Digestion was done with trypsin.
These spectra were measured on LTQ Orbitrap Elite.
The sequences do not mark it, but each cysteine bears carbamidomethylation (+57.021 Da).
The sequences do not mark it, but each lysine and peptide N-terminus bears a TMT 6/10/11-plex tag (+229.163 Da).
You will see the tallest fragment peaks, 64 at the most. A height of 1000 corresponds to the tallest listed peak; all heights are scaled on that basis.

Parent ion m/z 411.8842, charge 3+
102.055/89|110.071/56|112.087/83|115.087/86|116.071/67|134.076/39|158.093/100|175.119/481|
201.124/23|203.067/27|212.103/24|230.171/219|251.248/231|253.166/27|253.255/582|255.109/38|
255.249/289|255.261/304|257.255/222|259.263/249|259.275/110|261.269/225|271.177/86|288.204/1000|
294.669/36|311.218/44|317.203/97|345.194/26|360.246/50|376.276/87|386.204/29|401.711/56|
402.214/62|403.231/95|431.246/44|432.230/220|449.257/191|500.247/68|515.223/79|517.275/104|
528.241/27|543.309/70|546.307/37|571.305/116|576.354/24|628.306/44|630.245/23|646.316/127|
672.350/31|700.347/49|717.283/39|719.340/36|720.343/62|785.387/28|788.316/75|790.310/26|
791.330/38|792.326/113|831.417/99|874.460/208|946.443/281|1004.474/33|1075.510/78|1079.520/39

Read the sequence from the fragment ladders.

Precursor record: m/z 411.8842 | charge 3+ | neutral mass 1232.631 Da.

y-ion series, C-terminus onward, starting at 19.018 (water plus a proton):
y1 175.119: +156.101 = R
y2 288.204: +113.085 = L/I
y3 403.231: +115.027 = D
y4 517.275: +114.044 = N
y5 646.316: +129.041 = E
Mass difference, last y ion to MH+: 587.32 = a stretch that the mass alone does not identify

b ladder as read from the N-terminus, with a proton (1.007) as the base:
b1 317.203: +316.196 = S with the terminal +229.16
b2 432.230: +115.027 = D
b ion 831.417: +399.187 = a stretch that the mass alone does not identify
b ion 946.443: +115.026 = D
Taking water and the last b ion from MH+ leaves 269.18 = a gap that fits L/I + R (order open)

Across the two ladders, b 432.230 to the complement of y 646.316: 156.10 = R

The peptide in the match is SDRENDLR, at 1232.631 Da by calculation. These steps cannot tell L from I.

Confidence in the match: 0.99
Fragment matches: immonium E (102.055) | immonium R-NH3 (112.087) | y1-NH3 (158.093) | y1 (175.119) | cleaved tag (230.171) | y2-NH3 (271.177) | y2 (288.204) | b3^2 (294.669) | b1 (317.203) | y3-NH3 (386.204) | y6^2 (401.711) | y3 (403.231) | b2 (432.230) | y4-NH3 (500.247) | int DREN (515.223) | y4 (517.275) | b3-NH3 (571.305) | y5-H2O (628.306) | y5 (646.316) | b4-NH3 (700.347) | y6-NH3 (785.387) | b5 (831.417) | b6 (946.443)